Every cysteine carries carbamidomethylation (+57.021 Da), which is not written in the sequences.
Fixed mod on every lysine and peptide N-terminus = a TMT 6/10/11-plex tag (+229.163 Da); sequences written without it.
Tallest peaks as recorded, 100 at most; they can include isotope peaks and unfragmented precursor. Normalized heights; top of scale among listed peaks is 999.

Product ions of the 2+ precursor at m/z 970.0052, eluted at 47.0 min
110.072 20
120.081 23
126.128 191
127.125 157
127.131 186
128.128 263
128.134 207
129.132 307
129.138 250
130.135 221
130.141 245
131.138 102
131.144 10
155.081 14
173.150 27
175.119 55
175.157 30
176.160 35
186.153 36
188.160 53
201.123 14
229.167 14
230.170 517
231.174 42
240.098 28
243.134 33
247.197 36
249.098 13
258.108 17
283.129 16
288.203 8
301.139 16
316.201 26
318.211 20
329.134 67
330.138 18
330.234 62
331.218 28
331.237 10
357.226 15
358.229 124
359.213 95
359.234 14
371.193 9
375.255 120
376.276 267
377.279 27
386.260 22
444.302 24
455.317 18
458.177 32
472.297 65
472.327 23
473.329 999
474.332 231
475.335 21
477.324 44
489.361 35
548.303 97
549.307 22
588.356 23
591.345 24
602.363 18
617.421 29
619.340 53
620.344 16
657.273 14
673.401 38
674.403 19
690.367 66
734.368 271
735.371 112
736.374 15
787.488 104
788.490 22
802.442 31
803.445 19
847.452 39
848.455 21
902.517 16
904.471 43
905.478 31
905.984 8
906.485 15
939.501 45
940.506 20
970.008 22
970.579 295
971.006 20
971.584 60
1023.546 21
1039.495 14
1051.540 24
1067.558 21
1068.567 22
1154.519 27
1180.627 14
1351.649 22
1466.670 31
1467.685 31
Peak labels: 376.276 is y1 | 473.329 is y2 | 588.356 is y3 | 358.229 is b1 | 548.303 is b2 | 619.340 is b3 | 734.368 is b4 | 847.452 is b5 | 904.471 is b6 | 1051.540 is b7 | 1351.649 is b10 | 1466.670 is b11 | 455.317 is y2-18 | 330.234 is a1 | 591.345 is a3 | 1023.546 is a7 | 970.008 is prec(2+) | 120.081 is F immonium | 230.170 is intact tag | 126.128 is reporter | 127.125 is reporter | 127.131 is reporter | 128.128 is reporter | 128.134 is reporter | 129.132 is reporter | 129.138 is reporter | 130.135 is reporter | 130.141 is reporter | 131.138 is reporter | 131.144 is reporter | 231.174 is intact tag M+1 | 331.237 is a1 M+1 | 359.234 is b1 M+1 | 377.279 is y1 M+1 | 474.332 is y2 M+1 | 475.335 is y2 M+2 | 549.307 is b2 M+1 | 620.344 is b3 M+1 | 735.371 is b4 M+1 | 736.374 is b4 M+2 | 848.455 is b5 M+1 | 905.478 is b6 M+1 | 906.485 is b6 M+2 | 1467.685 is b11 M+1
Peptide matches:
1. QW(+3.99)ADIGFQGDDPK (probable, 90%)
Theoretical neutral mass: 1937.9889 Da; Bonds covered: 10 of 12; From protein: ELMO domain-containing protein 2 (Elmod2, Q8BGF6); Location: 151-163; Species: Mus musculus; Residues whose order the peaks leave open: Q8-D10

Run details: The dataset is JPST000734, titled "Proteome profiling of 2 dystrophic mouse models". Species sampled: Mus musculus. Sample conditions: strain: C57BL/6 background; material: tibialis anterior muscle; health: mixed: healthy and Duchenne muscular dystrophy models; multiplexed genotypes: wild type, mdx, mdx52 (3 mice each); fraction: IEF fraction 14. For digestion, trypsin was used. Acquired on Q Exactive with HCD.